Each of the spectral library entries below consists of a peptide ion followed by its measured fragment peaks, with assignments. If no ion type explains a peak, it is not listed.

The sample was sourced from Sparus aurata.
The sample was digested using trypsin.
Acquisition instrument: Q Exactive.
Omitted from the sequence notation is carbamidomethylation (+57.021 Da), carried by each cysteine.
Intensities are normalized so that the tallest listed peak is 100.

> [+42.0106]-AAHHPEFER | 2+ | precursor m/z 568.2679
Mz 84.045 Int 16 = immonium E-H2O
Mz 102.055 Int 9 = immonium E
Mz 110.071 Int 100 = immonium H
Mz 157.097 Int 4 = a2
Mz 175.119 Int 24 = y1
Mz 235.119 Int 4 = internal HP
Mz 275.124 Int 7 = internal HH
Mz 294.156 Int 20 = a3
Mz 322.150 Int 52 = b3
Mz 398.691 Int 4 = y6-H2O^2+
Mz 407.696 Int 13 = y6^2+
Mz 431.213 Int 10 = a4
Mz 451.229 Int 12 = y3
Mz 459.210 Int 13 = b4
Mz 476.223 Int 8 = y7^2+
Mz 580.269 Int 6 = y4
Mz 677.323 Int 77 = y5
Mz 814.381 Int 29 = y6
ID confidence: very high